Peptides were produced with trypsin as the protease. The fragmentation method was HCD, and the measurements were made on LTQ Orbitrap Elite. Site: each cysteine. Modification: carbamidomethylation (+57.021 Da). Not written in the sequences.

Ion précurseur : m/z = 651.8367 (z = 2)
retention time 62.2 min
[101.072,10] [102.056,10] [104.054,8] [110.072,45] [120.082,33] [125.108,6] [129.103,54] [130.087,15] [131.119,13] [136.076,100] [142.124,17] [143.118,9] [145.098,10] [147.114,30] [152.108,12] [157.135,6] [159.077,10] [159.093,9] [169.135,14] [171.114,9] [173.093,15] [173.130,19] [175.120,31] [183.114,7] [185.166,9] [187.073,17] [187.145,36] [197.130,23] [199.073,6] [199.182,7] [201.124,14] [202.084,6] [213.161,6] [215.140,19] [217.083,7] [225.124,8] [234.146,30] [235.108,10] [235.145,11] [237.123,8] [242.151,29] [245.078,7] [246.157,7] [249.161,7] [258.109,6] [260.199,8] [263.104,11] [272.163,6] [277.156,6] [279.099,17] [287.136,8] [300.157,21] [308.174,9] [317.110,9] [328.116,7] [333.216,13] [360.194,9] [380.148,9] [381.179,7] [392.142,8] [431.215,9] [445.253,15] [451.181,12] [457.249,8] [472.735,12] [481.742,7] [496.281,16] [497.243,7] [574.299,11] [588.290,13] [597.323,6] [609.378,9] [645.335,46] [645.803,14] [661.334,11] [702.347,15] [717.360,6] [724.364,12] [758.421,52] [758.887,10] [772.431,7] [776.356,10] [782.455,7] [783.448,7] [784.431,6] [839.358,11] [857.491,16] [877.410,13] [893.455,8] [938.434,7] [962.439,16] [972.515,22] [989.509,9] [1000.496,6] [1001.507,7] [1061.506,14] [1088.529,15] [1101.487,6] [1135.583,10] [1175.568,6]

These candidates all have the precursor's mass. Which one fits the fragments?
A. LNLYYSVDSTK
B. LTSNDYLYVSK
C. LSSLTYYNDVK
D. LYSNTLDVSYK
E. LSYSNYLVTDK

B. Matches (b and y ions) = 2 for A, 8 for B, 2 for C, 3 for D and 2 for E.

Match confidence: 0.99
Peak annotations: 147.11 is y1; 234.15 is y2; 333.22 is y3; 496.28 is y4; 772.43 is y6; 1001.51 is y8; 1088.53 is y9; 215.14 is b2; 129.10 is y1-H2O; 130.09 is y1-NH3; 197.13 is b2-H2O; 187.15 is a2; 317.11 is SND internal; 136.08 is Imm-Y